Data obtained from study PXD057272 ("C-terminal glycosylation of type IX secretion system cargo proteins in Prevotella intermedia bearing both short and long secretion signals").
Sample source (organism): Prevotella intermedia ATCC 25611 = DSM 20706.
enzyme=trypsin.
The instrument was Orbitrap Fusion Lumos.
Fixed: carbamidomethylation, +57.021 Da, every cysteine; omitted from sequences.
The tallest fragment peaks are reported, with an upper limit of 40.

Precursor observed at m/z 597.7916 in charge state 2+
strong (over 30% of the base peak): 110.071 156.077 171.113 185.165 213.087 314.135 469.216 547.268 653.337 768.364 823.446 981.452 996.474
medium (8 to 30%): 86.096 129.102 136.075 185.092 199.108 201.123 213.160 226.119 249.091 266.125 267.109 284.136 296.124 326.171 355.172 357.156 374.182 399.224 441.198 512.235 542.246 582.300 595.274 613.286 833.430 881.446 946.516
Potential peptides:
#1 TPDLDAINAQH [99%]
Modified residues: none
Theoretical neutral mass: 1193.5677 Da
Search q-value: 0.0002
Observed mass: 1193.569 Da
Peptide ends: one end was not made by the enzyme
Fragment annotation:
m/z 156.077: y1
m/z 284.136: y2
m/z 355.172: y3
m/z 469.216: y4
m/z 582.300: y5
m/z 653.337: y6
m/z 768.364: y7
m/z 881.446: y8
m/z 996.474: y9
m/z 547.268: y10^2
m/z 199.108: b2
m/z 314.135: b3
m/z 542.246: b5
m/z 613.286: b6
m/z 266.125: y2-18
m/z 267.109: y2-17
m/z 296.124: b3-18
m/z 595.274: b6-18
m/z 171.113: a2
m/z 185.092: internal PD-28
m/z 213.087: internal PD
m/z 326.171: internal PDL
m/z 441.198: internal PDLD
m/z 512.235: internal PDLDA
m/z 86.096: imm(L/I)
m/z 110.071: imm(H)